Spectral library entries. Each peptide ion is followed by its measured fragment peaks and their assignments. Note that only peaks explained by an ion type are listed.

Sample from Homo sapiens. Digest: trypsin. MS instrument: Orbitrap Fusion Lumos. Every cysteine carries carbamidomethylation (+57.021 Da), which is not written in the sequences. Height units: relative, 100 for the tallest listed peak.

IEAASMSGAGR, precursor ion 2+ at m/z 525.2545
BEGIN PEAKS
(102.055,2) Imm-E
(115.086,2) internal-AA-CO
(143.081,1) internal-AA
(173.092,2) internal-EA-CO
(175.119,2) y1
(201.087,1) internal-EA
(215.139,40) a2
(225.123,1) b2-H2O
(230.113,1) internal-AAS
(232.140,1) y2
(243.134,44) b2
(272.124,1) internal-EAA
(303.177,1) y3
(314.171,17) b3
(324.150,2) y7-H2O(2+)
(333.156,1) y7(2+)
(357.213,1) a4
(360.199,7) y4
(385.208,2) b4
(447.230,18) y5
(578.271,14) y6
(647.295,2) y7-H2O
(665.302,39) y7
(718.330,1) y8-H2O
(736.339,30) y8
(789.364,4) y9-H2O
(807.376,100) y9
(918.406,5) y10-H2O
(936.418,22) y10
END PEAKS
Reliability: high

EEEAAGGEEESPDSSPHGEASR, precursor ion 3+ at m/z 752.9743
BEGIN PEAKS
(173.092,3) internal-EA-CO
(175.119,3) y1
(183.075,3) internal-EA-H2O
(187.071,10) internal-GE
(201.087,22) internal-EA
(213.086,19) internal-PD
(231.097,23) a2
(241.082,49) b2-H2O
(244.093,8) internal-GGE
(259.092,43) b2
(262.150,4) y2
(272.122,4) internal-EAA
(282.106,3) internal-SPD-H2O
(300.119,6) internal-SPD
(312.120,5) internal-EEA-H2O
(315.130,5) internal-AGGE
(316.114,7) internal-GEE
(330.129,7) internal-EEA
(333.188,16) y3
(346.127,3) internal-EES
(370.124,57) b3-H2O
(373.136,9) internal-GGEE
(377.185,8) y7(2+)
(387.152,5) internal-SPDS
(388.135,22) b3
(401.165,6) internal-EEAA
(429.162,3) internal-ESPD
(441.162,40) b4-H2O
(459.174,9) b4
(462.230,6) y4
(464.218,6) y9(2+)
(512.196,6) b5-H2O
(519.252,29) y5
(530.209,7) b5
(561.252,3) y11-H2O(2+)
(570.258,46) y11(2+)
(587.227,3) b6
(604.767,3) y12-H2O(2+)
(613.773,37) y12(2+)
(623.937,3) y19(3+)
(626.246,3) b7-H2O
(656.312,9) y6
(669.291,10) y13-H2O(2+)
(678.295,11) y13(2+)
(733.811,12) y14-H2O(2+)
(742.815,18) y14(2+)
(773.290,4) b8
(798.325,3) y15-H2O(2+)
(807.336,7) y15(2+)
(835.849,18) y16(2+)
(840.395,20) y8
(855.353,8) y17-H2O(2+)
(864.359,59) y17(2+)
(899.876,30) y18(2+)
(927.426,35) y9
(935.395,10) y19(2+)
(1042.453,12) y10
(1122.470,4) y11-NH3
(1139.506,100) y11
(1226.537,41) y12
(1337.569,4) y13-H2O
(1355.585,14) y13
(1484.619,7) y14
END PEAKS
Reliability: high